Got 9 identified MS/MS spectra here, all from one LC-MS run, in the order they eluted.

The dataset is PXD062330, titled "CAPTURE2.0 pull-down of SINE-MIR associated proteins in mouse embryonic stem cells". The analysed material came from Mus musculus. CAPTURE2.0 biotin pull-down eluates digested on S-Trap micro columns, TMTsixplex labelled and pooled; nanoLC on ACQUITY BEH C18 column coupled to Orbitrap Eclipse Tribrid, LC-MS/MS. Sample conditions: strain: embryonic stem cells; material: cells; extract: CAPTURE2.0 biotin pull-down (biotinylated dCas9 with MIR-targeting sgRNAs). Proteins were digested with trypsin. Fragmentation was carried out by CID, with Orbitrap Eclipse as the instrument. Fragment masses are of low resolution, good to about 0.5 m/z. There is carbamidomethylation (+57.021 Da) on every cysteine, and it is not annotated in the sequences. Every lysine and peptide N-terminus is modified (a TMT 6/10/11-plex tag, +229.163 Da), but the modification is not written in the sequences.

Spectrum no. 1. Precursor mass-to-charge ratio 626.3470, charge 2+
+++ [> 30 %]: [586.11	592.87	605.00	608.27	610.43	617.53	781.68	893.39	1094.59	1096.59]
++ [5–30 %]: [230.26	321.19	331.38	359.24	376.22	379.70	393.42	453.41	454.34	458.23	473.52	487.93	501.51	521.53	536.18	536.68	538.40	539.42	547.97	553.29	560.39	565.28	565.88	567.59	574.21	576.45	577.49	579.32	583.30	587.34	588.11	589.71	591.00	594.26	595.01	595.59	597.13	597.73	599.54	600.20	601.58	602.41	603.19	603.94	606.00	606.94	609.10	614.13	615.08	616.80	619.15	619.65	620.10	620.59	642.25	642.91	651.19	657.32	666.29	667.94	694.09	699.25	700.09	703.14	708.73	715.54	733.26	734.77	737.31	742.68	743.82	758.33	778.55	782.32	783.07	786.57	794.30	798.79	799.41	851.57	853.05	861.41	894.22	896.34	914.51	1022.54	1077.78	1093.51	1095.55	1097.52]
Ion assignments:
* 553.29 = y4
* 666.29 = y5
* 794.30 = y6
* 893.39 = y7
* 359.24 = b1
* 458.23 = b2
* 586.11 = b3
* 699.25 = b4
* 786.57 = b5
* 914.51 = b6
* 536.18 = y4-NH3
* 617.53 = precursor-H2O 2+
* 700.09 = b4 isotope
* 894.22 = y7 isotope
Candidate peptides:
- EVQISQYR (very strong, 99%)
Taxon: Mus musculus; Measured neutral mass: 1250.679 Da; Order taken from the database: Y7-R8

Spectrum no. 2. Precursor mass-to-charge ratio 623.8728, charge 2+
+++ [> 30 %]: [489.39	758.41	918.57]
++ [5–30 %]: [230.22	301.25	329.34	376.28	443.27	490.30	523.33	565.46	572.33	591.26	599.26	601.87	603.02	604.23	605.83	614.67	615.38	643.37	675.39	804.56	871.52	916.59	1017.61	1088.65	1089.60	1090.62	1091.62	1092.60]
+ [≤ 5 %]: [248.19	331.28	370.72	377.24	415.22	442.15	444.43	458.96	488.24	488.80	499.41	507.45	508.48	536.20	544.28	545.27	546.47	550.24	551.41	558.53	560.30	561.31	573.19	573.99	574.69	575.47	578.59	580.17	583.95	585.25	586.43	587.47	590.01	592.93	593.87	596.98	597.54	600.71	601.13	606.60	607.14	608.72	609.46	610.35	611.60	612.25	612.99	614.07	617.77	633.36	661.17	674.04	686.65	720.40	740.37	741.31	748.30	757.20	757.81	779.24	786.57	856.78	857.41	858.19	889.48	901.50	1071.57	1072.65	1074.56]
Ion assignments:
* 376.28 = y1
* 489.39 = y2
* 675.39 = y4
* 804.56 = y5
* 918.57 = y6
* 329.34 = b1
* 443.27 = b2
* 572.33 = b3
* 643.37 = b4
* 758.41 = b5
* 871.52 = b6
* 786.57 = y5-H2O
* 901.50 = y6-NH3
* 740.37 = b5-H2O
* 301.25 = a1
* 544.28 = a3
* 614.67 = precursor-H2O 2+
* 377.24 = y1 isotope
* 444.43 = b2 isotope
* 490.30 = y2 isotope
* 573.19 = b3 isotope
Candidate peptides:
- VNEADIK (very strong, 99%)
Taxon: Mus musculus; Measured neutral mass: 1245.731 Da; Order taken from the database: none

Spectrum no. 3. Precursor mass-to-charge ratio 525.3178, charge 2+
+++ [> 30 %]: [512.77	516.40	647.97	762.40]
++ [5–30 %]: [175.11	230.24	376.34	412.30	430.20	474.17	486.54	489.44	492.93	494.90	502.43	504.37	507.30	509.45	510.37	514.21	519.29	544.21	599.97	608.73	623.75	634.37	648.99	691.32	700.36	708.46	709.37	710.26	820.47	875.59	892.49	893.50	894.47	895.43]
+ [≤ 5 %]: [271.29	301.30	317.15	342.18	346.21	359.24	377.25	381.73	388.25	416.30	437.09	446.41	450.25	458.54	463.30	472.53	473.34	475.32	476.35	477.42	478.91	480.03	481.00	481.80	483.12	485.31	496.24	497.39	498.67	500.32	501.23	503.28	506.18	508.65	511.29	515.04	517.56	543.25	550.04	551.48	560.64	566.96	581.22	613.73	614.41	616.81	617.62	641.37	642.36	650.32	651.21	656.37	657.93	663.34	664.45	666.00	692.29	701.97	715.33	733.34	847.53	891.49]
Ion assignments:
* 175.11 = y1
* 359.24 = y3
* 506.18 = y4
* 634.37 = y5
* 733.34 = y6
* 317.15 = b1
* 416.30 = b2
* 544.21 = b3
* 691.32 = b4
* 762.40 = b5
* 875.59 = b6
* 342.18 = y3-NH3
* 388.25 = a2
* 516.40 = precursor-H2O 2+
* 692.29 = b4 isotope
Candidate peptides:
- SVQFALR (very strong, 99%)
Taxon: Mus musculus; Measured neutral mass: 1048.621 Da; Order taken from the database: none

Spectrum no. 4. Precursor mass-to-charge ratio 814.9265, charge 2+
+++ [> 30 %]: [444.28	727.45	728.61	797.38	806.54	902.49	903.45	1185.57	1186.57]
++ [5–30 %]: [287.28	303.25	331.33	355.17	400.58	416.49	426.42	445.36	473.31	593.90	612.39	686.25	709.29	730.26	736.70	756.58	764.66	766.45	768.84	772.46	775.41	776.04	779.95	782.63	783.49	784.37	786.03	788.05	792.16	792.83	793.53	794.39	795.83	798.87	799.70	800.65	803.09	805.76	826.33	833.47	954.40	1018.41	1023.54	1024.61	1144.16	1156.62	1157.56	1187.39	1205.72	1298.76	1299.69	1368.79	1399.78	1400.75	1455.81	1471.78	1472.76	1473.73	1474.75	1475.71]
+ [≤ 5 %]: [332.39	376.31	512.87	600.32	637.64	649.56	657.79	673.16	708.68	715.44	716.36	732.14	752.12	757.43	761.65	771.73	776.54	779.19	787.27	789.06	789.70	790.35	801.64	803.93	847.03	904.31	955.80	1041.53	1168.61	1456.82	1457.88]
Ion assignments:
* 902.49 = y7
* 1185.57 = y10
* 1298.76 = y11
* 331.33 = b1
* 444.28 = b2
* 612.39 = b4
* 727.45 = b5
* 954.40 = b7
* 1041.53 = b8
* 1168.61 = y10-NH3
* 426.42 = b2-H2O
* 709.29 = b5-H2O
* 1023.54 = b8-H2O
* 1186.57 = b9-H2O
* 303.25 = a1
* 805.76 = precursor-H2O 2+
* 445.36 = b2 isotope
* 728.61 = b5 isotope
* 903.45 = y7 isotope
* 1187.39 = b9-H2O isotope
Candidate peptides:
- TLPADVQSYYSR (very strong, 99%)
Taxon: Mus musculus; Measured neutral mass: 1627.838 Da; Order taken from the database: P3-A4, V6-Q7, Y9-R12

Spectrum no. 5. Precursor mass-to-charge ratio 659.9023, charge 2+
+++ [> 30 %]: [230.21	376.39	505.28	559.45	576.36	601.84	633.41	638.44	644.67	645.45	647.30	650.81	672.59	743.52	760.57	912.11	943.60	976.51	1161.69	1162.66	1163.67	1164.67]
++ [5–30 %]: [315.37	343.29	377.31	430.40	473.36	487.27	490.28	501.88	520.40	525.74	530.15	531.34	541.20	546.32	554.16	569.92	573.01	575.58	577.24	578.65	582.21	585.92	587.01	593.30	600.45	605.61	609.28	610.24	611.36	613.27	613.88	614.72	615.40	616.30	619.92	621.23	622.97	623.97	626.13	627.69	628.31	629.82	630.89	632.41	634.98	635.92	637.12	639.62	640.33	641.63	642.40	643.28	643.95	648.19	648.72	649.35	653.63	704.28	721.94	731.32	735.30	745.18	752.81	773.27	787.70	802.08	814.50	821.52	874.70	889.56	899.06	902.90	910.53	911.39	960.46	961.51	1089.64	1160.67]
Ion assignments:
* 376.39 = y1
* 505.28 = y2
* 576.36 = y3
* 647.30 = y4
* 760.57 = y5
* 889.56 = y6
* 976.51 = y7
* 343.29 = b1
* 430.40 = b2
* 559.45 = b3
* 672.59 = b4
* 743.52 = b5
* 814.50 = b6
* 943.60 = b7
* 315.37 = a1
* 531.34 = a3
* 650.81 = precursor-H2O 2+
* 377.31 = y1 isotope
* 577.24 = y3 isotope
* 648.19 = y4 isotope
Candidate peptides:
- LSELAAEK (very strong, 99%)
Taxon: Mus musculus; Measured neutral mass: 1317.790 Da; Order taken from the database: none

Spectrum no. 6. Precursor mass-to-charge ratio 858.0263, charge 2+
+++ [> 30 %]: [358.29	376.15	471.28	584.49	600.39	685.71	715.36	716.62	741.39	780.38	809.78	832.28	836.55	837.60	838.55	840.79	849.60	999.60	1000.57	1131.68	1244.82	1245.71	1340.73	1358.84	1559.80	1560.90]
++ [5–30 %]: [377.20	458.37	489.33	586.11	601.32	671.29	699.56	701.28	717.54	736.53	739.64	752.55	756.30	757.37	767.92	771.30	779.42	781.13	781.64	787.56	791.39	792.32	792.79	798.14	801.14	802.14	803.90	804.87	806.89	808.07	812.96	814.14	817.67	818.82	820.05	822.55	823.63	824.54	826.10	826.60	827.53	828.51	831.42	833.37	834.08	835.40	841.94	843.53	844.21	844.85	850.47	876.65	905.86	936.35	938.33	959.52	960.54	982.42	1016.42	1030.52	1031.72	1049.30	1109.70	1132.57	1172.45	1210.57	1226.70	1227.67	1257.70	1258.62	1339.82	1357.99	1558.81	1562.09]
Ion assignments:
* 376.15 = y1
* 489.33 = y2
* 716.62 = y4
* 831.42 = y5
* 959.52 = y6
* 1030.52 = y7
* 1131.68 = y8
* 1244.82 = y9
* 1357.99 = y10
* 358.29 = b1
* 471.28 = b2
* 584.49 = b3
* 685.71 = b4
* 999.60 = b7
* 1226.70 = b9
* 1339.82 = b10
* 699.56 = y4-NH3
* 377.20 = y1 isotope
* 717.54 = y4 isotope
* 1000.57 = b7 isotope
* 1031.72 = y7 isotope
* 1132.57 = y8 isotope
Candidate peptides:
- QIITAQDNIIK (very strong, 99%)
Taxon: Mus musculus; Measured neutral mass: 1714.038 Da; Order taken from the database: N8-I9

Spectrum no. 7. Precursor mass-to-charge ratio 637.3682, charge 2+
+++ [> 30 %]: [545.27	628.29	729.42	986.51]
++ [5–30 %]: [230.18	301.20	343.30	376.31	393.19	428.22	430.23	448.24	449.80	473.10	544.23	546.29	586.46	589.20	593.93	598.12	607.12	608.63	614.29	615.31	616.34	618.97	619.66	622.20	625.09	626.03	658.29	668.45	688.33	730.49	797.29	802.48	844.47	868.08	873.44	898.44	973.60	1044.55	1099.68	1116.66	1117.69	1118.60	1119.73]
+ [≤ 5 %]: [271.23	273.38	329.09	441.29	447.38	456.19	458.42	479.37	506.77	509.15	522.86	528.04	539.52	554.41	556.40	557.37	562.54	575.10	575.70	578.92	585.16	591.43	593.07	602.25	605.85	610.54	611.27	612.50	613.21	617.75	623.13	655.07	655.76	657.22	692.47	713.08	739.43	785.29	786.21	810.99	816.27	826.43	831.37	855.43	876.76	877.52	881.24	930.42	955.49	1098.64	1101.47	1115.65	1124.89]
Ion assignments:
* 458.42 = y4
* 616.34 = y6
* 729.42 = y7
* 844.47 = y8
* 973.60 = y9
* 301.20 = b1
* 430.23 = b2
* 658.29 = b4
* 873.44 = b7
* 986.51 = b8
* 1099.68 = b9
* 441.29 = y4-NH3
* 826.43 = y8-H2O
* 955.49 = y9-H2O
* 855.43 = b7-H2O
* 545.27 = b3 or y5
* 628.29 = precursor-H2O 2+
* 730.49 = y7 isotope
Candidate peptides:
- AEDLASGILR (very strong, 99%)
Taxon: Mus musculus; Measured neutral mass: 1272.722 Da; Order taken from the database: A5-S6

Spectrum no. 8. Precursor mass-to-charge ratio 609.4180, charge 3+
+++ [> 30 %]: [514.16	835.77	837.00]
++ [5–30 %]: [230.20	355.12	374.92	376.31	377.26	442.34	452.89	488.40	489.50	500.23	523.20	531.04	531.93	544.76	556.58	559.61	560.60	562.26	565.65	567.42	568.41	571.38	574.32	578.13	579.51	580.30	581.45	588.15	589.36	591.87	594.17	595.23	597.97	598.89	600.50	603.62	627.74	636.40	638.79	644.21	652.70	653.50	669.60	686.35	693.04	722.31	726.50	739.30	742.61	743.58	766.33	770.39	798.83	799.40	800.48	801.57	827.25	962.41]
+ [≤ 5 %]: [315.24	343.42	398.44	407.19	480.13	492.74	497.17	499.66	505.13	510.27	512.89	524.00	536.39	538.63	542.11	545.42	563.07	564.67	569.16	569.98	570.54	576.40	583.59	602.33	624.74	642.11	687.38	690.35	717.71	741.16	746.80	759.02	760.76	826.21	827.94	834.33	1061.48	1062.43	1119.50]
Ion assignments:
* 376.31 = y1
* 602.33 = y3
* 800.48 = y5
* 579.51 = y6 2+
* 693.04 = y8 2+
* 742.61 = y9 2+
* 343.42 = b1
* 442.34 = b2
* 514.16 = b5 2+
* 669.60 = b8 2+ or b4
* 603.62 = precursor-H2O 3+
* 377.26 = y1 isotope
Candidate peptides:
- LVLNKPTLLK (very strong, 99%)
Taxon: Mus musculus; Measured neutral mass: 1825.232 Da; Order taken from the database: L3-N4, P6-T7

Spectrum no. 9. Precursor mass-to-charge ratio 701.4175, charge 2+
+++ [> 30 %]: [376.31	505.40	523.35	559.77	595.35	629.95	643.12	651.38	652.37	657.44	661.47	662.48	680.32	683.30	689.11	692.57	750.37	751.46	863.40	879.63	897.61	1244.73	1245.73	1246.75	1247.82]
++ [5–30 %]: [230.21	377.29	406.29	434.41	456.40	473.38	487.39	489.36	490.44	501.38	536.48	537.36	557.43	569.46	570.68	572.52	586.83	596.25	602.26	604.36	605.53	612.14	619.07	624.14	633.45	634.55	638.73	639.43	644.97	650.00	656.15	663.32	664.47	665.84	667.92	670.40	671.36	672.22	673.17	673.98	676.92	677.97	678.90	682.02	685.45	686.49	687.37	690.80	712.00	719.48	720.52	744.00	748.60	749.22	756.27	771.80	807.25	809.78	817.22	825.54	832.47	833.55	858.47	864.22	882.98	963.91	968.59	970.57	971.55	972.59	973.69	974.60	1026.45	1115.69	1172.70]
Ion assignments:
* 376.31 = y1
* 523.35 = y2
* 651.38 = y3
* 750.37 = y4
* 897.61 = y5
* 968.59 = y6
* 1115.69 = y7
* 434.41 = b2
* 879.63 = b6
* 633.45 = y3-H2O
* 487.39 = b3-H2O
* 406.29 = a2
* 505.40 = b3 or y2-H2O
* 692.57 = precursor-H2O 2+
* 377.29 = y1 isotope
Candidate peptides:
- GFAFVQFK (very strong, 99%)
Taxon: Mus musculus; Measured neutral mass: 1400.820 Da; Order taken from the database: none